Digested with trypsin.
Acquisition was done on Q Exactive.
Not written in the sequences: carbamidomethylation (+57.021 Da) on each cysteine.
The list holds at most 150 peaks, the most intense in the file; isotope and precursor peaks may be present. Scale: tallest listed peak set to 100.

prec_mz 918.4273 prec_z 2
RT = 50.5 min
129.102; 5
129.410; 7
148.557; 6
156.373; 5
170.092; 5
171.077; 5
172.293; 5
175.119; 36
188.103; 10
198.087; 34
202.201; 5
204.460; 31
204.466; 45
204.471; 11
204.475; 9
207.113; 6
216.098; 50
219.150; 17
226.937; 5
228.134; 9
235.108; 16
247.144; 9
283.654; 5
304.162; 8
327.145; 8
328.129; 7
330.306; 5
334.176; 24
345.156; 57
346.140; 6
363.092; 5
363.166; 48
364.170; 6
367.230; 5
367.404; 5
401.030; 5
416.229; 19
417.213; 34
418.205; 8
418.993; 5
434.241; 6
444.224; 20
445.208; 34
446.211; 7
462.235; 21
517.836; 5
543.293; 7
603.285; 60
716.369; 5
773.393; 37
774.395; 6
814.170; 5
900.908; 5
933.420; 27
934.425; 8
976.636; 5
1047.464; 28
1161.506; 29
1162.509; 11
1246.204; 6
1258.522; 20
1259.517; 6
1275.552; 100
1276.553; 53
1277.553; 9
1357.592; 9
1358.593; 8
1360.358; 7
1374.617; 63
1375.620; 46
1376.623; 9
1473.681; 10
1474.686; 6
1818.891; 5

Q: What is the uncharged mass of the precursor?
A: It is 1834.840 Da, since (m/z − 1.00728) × 2 gives that value.

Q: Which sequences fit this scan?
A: QSFVVNNNCGLGQNER [confident]

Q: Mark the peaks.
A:
ion	m/z
y11	1275.552
y12	1374.617
y5	603.285
b3-18	345.156
y11 13C	1276.553
b2	216.098
b3	363.166
y12 13C	1375.620
y7	773.393
y1	175.119
b4-17	445.208
b2-18	198.087
y10	1161.506
y9	1047.464
y8	933.420
int(SFV)	334.176
b4	462.235
b4-18	444.224
y11-17	1258.522
int(FV-28)	219.150
int(SF)	235.108
y10 13C	1162.509
a2	188.103
y13	1473.681
y11 13C2	1277.553
y12 13C2	1376.623
y12-17	1357.592
int(GLG)	228.134
int(FV)	247.144
y3	418.205
y8 13C	934.425
y2	304.162
y12-17 13C	1358.593
b4-17 13C	446.211
b5-18	543.293
b3-17	346.140
y13 13C	1474.686
a4	434.241
y7 13C	774.395
y11-17 13C	1259.517
int(SF-28)	207.113
b3 13C	364.170
y6	716.369

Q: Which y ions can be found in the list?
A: y1, y2, y3, y5, y6, y7, y8, y9, y10, y11, y12 and y13.

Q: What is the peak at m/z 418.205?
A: m/z 418.205 is identified as y3, representing the last 3 residues (NER), charge 1+.

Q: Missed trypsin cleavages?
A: None were missed.